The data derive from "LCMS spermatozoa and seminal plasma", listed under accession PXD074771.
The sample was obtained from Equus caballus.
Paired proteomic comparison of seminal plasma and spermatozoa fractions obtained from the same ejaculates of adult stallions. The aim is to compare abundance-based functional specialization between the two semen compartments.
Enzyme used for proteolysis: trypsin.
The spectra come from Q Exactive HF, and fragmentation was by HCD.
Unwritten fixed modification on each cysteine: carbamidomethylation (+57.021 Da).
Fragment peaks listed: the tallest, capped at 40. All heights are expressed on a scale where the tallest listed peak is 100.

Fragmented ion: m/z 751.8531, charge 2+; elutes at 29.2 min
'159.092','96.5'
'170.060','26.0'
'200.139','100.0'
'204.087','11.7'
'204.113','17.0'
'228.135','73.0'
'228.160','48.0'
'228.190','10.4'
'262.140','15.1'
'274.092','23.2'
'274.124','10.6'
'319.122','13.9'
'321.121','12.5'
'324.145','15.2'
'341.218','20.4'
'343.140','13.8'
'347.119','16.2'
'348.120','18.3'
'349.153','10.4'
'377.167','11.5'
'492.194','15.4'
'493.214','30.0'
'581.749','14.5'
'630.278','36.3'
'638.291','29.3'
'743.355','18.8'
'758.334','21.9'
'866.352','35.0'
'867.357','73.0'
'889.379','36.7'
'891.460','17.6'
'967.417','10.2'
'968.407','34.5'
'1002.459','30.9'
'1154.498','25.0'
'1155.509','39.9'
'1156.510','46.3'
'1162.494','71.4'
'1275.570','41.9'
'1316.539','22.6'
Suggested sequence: NIICLMQHGTCR
Conf.: 0.99
Theoretical neutral mass: 1501.6952 Da; Matched intensity: 43%; Bond coverage: 7 of 11; Source protein: Beta-defensin-like domain-containing protein (LOC100629426, A0A3Q2I2K9); Protein's organism: Equus caballus
Matched peaks: a2 200.14, b2 228.14, int(IC) 274.12, b3 341.22, y4 493.21, y9++ 581.75, y5 630.28, y10++ 638.29, y6 758.33, y7 889.38, y8 1002.46, y9 1162.49, y10 1275.57